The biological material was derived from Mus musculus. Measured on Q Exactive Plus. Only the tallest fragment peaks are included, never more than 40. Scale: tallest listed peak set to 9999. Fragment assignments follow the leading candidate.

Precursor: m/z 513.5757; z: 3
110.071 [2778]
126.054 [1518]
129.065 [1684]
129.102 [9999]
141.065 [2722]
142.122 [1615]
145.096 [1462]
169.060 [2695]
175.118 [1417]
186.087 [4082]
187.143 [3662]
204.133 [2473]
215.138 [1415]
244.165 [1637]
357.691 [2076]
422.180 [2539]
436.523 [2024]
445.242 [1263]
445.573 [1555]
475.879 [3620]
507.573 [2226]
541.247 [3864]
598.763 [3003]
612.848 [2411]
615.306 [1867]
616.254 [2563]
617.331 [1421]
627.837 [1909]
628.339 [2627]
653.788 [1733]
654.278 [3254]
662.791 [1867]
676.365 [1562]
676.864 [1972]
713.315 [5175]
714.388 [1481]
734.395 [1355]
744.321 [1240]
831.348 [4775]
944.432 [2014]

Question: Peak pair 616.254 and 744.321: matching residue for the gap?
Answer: The match is glutamine (Q): gap 128.067, residue mass 128.059.

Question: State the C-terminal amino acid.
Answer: It is arginine (R).

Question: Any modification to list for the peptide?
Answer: Yes, the peptide bears carbamidomethylation on C11.

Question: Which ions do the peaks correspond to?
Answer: y1 +R 175.118; y3 +C[+57.0215]S 422.180; y5 +GH 616.254; y6 +Q 744.321; y7 +S 831.348; y8 +L 944.432; y9^2 +H 541.247; y10^2 +D 598.763; y11^2 +Q 662.791; y12^2 +T 713.315; y12^3 475.879; b2 +LT 215.138; y11-18^2 653.788; y11-17^2 654.278; a2 187.143; p-18^3 507.573; int. QG 186.087; immonium H 110.071

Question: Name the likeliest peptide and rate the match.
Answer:
1. LTQDHLSQGHC[+57.0215]SR (99%)